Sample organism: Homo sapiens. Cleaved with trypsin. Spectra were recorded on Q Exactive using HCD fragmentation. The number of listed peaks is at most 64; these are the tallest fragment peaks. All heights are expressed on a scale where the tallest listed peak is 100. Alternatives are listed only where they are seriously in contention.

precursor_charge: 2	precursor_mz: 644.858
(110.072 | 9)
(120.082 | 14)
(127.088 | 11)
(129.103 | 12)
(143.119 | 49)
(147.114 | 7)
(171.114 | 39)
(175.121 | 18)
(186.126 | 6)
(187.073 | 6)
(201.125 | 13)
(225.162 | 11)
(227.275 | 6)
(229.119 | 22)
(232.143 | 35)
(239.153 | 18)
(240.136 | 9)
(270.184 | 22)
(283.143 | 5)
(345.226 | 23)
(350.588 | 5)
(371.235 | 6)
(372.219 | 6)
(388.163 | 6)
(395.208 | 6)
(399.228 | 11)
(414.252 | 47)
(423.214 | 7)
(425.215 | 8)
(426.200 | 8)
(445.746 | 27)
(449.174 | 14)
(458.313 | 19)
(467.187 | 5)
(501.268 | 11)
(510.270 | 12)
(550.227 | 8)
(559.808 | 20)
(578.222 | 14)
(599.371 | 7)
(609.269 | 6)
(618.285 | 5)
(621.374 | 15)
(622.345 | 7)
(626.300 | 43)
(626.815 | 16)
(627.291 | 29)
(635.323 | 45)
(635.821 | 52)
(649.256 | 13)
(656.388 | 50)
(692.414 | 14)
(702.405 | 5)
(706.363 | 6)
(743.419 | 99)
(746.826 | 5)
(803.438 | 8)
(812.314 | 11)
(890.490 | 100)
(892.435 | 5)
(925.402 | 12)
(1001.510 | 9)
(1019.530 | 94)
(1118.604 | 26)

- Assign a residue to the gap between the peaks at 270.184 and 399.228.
  The distance between the peaks is 129.044, which fits the residue mass of glutamate (E), 129.043.

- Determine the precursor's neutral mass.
  M = (m/z − 1.00728) × 2 = 1287.701 Da.

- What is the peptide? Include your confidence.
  {"GIVEFSGK(+57.02)PAAR": 0.90}

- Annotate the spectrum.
  120.082 = F immonium, 143.119 = a2, 171.114 = b2, 175.121 = y1, 201.125 = VE-CO internal, 229.119 = VE internal, 240.136 = PAA internal, 270.184 = b3, 371.235 = a4, 372.219 = y7 2+, 399.228 = b4, 414.252 = y4, 445.746 = y8 2+, 501.268 = y9-H2O 2+, 510.270 = y9 2+, 559.808 = y10 2+, 599.371 = y5, 656.388 = y6, 743.419 = y7, 890.490 = y8, 1001.510 = y9-H2O, 1019.530 = y9, 1118.604 = y10

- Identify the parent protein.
  Non-POU domain-containing octamer-binding protein (NONO, Q15233), residues 191 to 202.